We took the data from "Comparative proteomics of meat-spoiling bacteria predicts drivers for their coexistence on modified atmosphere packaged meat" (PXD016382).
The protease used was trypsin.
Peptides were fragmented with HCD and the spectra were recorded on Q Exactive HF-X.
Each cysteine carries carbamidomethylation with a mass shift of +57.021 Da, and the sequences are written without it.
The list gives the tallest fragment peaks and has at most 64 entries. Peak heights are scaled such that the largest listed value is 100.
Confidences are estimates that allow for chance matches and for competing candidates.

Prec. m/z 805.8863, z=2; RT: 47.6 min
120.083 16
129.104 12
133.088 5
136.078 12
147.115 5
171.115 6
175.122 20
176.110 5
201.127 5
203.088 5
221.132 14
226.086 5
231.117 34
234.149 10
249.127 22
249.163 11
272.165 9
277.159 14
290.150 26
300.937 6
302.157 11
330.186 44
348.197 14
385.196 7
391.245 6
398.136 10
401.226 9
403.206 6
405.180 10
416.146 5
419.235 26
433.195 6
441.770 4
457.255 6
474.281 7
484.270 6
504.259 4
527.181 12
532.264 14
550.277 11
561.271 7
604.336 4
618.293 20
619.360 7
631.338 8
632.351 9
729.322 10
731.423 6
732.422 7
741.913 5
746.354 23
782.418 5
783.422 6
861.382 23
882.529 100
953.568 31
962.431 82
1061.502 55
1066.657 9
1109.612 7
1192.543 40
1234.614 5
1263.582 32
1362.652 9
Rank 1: FTVAMVTDQGGVDDR (prob. 90%)
PTMs: none
Elemental formula: C67H107N19O25S
Error: +10.8 ppm
Share of listed intensity explained: 63%
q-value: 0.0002
Source protein: BMP family ABC transporter substrate-binding protein (nupN, A0A1D2KQK5)
Location: 39-53
Precursor neutral mass: 1609.758 Da
Order taken from the database: F1-T2, G11-V12
Peak assignments:
120.083 16 immonium F
129.104 12 ?
133.088 5 ?
136.078 12 ?
147.115 5 ?
171.115 6 int. VA
175.122 20 y1+
176.110 5 ?
201.127 5 int. TV
203.088 5 int. AM
221.132 14 a2+
226.086 5 ?
231.117 34 b2-H2O+
234.149 10 ?
249.127 22 b2+
249.163 11 ?
272.165 9 int. TVA
277.159 14 ?
290.150 26 y2+
300.937 6 ?
302.157 11 int. VAM
330.186 44 b3-H2O+
348.197 14 b3+
385.196 7 ?
391.245 6 ?
398.136 10 ?
401.226 9 b4-H2O+
403.206 6 int. TVAM
405.180 10 y3+
416.146 5 ?
419.235 26 b4+
433.195 6 ?
441.770 4 ?
457.255 6 ?
474.281 7 ?
484.270 6 ?
504.259 4 ?
527.181 12 ?
532.264 14 b5-H2O+
550.277 11 b5+
561.271 7 y5+
604.336 4 ?
618.293 20 y6+
619.360 7 ?
631.338 8 b6-H2O+
632.351 9 ?
729.322 10 y7-NH3+
731.423 6 ?
732.422 7 ?
741.913 5 ?
746.354 23 y7+
782.418 5 ?
783.422 6 ?
861.382 23 y8+
882.529 100 ?
953.568 31 ?
962.431 82 y9+
1061.502 55 y10+
1066.657 9 ?
1109.612 7 ?
1192.543 40 y11+
1234.614 5 ?
1263.582 32 y12+
1362.652 9 y13+
Further peaks fit a co-eluting peptide: ENGDELAPGVNQLVR/2 at m/z 805.93, with b4+ 416.146, y8+ 882.529, y9+ 953.568, y10+ 1066.657